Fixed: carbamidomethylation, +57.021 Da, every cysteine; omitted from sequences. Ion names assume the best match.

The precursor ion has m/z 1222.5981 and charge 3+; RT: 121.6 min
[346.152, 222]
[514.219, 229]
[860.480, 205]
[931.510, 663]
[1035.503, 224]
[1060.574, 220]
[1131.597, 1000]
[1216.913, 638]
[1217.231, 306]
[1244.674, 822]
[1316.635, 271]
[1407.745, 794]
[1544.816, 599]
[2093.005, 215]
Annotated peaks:
- 860.48: y8
- 931.51: y9
- 1060.57: y10
- 1131.60: y11
- 1244.67: y12
- 1407.75: y13
- 1544.82: y14
- 1035.50: b10
- 346.15: b3-H2O
- 1216.91: prec-NH3 3+
Proposed sequence: HPETGEIIASPDTLITEDMAHYIAEAGVSEVTIR
Confidence in the match: low, 60%
Alternative assignments: none close
Neutral mass: 3664.772 Da

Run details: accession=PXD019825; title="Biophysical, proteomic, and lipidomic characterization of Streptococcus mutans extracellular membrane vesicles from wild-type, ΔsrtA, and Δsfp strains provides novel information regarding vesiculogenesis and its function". The sample comes from Streptococcus mutans serotype C. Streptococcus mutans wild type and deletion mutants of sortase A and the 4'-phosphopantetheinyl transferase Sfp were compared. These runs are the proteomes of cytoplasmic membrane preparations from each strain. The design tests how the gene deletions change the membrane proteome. Sample details: material: cytoplasmic membrane; medium: Terleckyj defined medium; genotype: srtA deletion. The digest was prepared with trypsin. Recorded on Q Exactive HF.